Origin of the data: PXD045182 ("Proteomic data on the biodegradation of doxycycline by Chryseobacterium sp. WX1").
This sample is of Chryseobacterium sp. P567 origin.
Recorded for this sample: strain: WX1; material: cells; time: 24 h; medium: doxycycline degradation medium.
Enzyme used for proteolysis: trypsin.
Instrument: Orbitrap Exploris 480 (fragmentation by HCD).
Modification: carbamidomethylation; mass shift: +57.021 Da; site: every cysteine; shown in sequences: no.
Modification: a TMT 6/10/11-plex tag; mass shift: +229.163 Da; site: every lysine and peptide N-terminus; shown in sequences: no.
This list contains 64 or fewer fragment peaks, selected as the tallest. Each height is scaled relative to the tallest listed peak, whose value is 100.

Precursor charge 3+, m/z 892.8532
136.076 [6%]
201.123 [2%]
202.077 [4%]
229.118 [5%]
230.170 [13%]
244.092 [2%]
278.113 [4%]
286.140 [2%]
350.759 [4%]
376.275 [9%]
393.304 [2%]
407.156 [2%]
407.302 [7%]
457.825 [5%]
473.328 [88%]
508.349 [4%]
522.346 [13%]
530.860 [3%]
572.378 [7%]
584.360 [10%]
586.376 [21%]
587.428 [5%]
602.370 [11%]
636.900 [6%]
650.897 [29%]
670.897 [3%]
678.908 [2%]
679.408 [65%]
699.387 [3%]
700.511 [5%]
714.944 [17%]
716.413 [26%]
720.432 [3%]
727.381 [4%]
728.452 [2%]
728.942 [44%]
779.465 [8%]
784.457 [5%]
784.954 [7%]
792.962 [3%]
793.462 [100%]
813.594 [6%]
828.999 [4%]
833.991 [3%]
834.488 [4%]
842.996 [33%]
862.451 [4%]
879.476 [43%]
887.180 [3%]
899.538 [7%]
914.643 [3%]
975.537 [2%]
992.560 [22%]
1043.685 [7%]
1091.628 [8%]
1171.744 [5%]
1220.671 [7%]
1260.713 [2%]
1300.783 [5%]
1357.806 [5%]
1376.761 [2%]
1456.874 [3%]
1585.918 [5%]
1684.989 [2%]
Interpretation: KLITEQEGVEVIYNEPK
Chance of being right: 99%
Formula: C113[13C]12H205N24[15N]3O36
Intensity explained: 91%
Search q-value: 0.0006
Protein match: Uncharacterized protein (EU348_13520, A0A411DU85)
Position in protein: 64-80
Stretches of unproven order: none
Annotated peaks: immonium Y (136.076); int. VE-CO (201.123); int. VE (229.118); tag ion (230.170); int. NE (244.092); int. YN (278.113); int. EGV (286.140); b2^2 (350.759); y1 (376.275); int. YNE (407.156); b3^2 (407.302); b4^2 (457.825); y2 (473.328); b5^2 (522.346); y3-H2O (584.360); b6^2 (586.376); b1 (587.428); y3 (602.370); b7^2 (650.897); b8-NH3^2 (670.897); b8^2 (679.408); y4-NH3 (699.387); b2 (700.511); y4 (716.413); b9-NH3^2 (720.432); b9^2 (728.942); b10-H2O^2 (784.457); b10-NH3^2 (784.954); b10^2 (793.462); b3 (813.594); b11-H2O^2 (833.991); b11-NH3^2 (834.488); b11^2 (842.996); y5-NH3 (862.451); y5 (879.476); prec-NH3^3 (887.180); b12^2 (899.538); b4 (914.643); y6-NH3 (975.537); y6 (992.560); b5 (1043.685); y7 (1091.628); b6 (1171.744); y8 (1220.671); b7 (1300.783); b8 (1357.806); y10 (1376.761); b9 (1456.874); b10 (1585.918); b11 (1684.989)